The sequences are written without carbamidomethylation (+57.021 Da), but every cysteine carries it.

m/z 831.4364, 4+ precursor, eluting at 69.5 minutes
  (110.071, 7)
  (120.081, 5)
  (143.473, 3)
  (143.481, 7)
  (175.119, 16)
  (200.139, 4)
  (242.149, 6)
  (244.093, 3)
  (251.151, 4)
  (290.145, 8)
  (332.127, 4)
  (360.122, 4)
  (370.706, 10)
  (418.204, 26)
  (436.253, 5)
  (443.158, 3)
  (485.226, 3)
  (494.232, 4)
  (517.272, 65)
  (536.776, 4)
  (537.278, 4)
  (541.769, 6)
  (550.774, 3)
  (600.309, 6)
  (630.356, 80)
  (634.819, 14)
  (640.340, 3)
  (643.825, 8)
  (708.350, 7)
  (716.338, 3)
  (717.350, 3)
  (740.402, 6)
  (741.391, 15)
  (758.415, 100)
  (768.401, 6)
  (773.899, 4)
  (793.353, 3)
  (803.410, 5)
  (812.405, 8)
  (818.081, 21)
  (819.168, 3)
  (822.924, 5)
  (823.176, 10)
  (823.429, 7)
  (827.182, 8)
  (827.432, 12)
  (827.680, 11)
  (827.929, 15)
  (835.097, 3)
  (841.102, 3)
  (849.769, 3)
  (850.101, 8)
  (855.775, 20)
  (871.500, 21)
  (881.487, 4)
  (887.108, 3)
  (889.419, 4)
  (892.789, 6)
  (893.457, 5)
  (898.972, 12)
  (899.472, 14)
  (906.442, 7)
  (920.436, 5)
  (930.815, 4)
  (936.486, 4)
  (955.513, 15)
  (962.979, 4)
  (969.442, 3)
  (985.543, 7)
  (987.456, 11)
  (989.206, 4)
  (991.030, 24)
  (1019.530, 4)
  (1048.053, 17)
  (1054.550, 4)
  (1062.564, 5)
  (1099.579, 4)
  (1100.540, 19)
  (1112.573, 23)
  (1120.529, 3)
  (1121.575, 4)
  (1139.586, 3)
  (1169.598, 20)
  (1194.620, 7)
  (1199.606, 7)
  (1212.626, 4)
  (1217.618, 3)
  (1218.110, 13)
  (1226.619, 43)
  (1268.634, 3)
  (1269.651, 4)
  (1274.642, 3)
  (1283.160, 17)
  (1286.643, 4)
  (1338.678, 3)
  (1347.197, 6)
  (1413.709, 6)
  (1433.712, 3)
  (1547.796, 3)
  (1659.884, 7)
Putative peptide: [+26.0157]-M[+15.9949]GETVRPSSIVSFLLHIANENNLQIVQDR
Chance of being right: 0.45
Not ruled out: something else (0.55)
Precursor neutral mass: 3321.716 Da
Fragment matches: 110.071 (imm H), 120.081 (imm F), 175.119 (y1+), 242.149 (LQ internal), 244.093 (NE internal), 251.151 (LH internal), 290.145 (y2+), 332.127 (a3+), 360.122 (b3+), 370.706 (y6-H2O++), 418.204 (y3+), 436.253 (y7++), 443.158 (b4-H2O+), 485.226 (b9-H2O++), 494.232 (b9++), 517.272 (y4+), 541.769 (b10-H2O++), 550.774 (b10++), 600.309 (b11++), 630.356 (y5+), 634.819 (b12-H2O++), 643.825 (b12++), 708.350 (b13-H2O++), 716.338 (b6+), 740.402 (y6-H2O+), 741.391 (y6-NH3+), 758.415 (y6+), 773.899 (b14++), 818.081 (b22+++), 823.429 (y14-H2O++), 827.182 (precursor-NH3++++), 827.432 (precursor-NH3++++ isotope), 827.680 (precursor-NH3++++ 2nd isotope), 827.929 (precursor-NH3++++ 3rd isotope), 855.775 (b23+++), 871.500 (y7+), 898.972 (b16++), 899.472 (b16++ isotope), 955.513 (b17++), 969.442 (b9-H2O+), 985.543 (y8+), 987.456 (b9+), 991.030 (b18++), 1048.053 (b19++), 1062.564 (y18++), 1099.579 (y9+), 1100.540 (b10+), 1112.573 (b20++), 1169.598 (b21++), 1199.606 (b11+), 1217.618 (b22-H2O++), 1218.110 (b22-NH3++), 1226.619 (b22++), 1268.634 (b12-H2O+), 1274.642 (b23-NH3++), 1283.160 (b23++), 1286.643 (b12+), 1338.678 (b24-NH3++), 1347.197 (b24++), 1413.709 (y12+), 1433.712 (b13+), 1659.884 (b15+)

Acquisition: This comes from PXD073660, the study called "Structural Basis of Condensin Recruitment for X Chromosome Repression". The biological source of the sample is Caenorhabditis elegans. Proteolysis was carried out with trypsin. Data were collected on Orbitrap Ascend.